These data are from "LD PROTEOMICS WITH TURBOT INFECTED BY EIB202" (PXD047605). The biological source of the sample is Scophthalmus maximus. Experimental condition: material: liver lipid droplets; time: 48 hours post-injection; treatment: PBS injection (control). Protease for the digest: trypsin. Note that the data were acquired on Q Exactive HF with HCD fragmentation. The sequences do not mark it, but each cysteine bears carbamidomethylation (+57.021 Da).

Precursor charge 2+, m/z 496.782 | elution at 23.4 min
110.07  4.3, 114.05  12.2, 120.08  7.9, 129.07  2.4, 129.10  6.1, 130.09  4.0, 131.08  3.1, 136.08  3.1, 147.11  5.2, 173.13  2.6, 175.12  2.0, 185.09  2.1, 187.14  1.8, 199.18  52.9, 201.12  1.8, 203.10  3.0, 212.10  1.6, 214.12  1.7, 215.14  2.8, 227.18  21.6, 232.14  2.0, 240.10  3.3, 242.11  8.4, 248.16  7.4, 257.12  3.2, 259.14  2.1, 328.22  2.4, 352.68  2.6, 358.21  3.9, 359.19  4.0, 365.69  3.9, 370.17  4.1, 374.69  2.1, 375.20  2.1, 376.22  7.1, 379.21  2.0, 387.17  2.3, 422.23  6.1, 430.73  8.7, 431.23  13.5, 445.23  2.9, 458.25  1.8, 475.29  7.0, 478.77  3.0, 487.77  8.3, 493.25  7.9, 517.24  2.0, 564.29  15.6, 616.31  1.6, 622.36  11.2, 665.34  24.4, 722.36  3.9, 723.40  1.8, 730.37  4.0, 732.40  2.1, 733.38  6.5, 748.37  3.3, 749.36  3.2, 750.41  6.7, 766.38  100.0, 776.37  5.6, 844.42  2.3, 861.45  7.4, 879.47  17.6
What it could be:
- ILTTANFGR | confident, 99%
PTMs: none
Elemental formula: C44H73N13O13
Calculated monoisotopic mass: 991.5451 Da
Share of listed intensity explained: 63%
Bonds covered: 8 of 8
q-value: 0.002
Specificity: one end was not made by the enzyme
Stretches of unproven order: none
Matched peaks:
y7: 766.38
a2: 199.18
y6: 665.34
b2: 227.18
y8: 879.47
y5: 564.29
y8-H2O++: 431.23
prec-H2O++: 487.77
imm(F): 120.08
y4: 493.25
y8-H2O: 861.45
y7-H2O: 748.37
y7-NH3: 749.36
int(TT): 203.10
int(LT): 215.14
b3: 328.22
y7-H2O++: 374.69
int(TT-H2O): 185.09
y1: 175.12
y3: 379.21
y2: 232.14
int(LT-CO): 187.14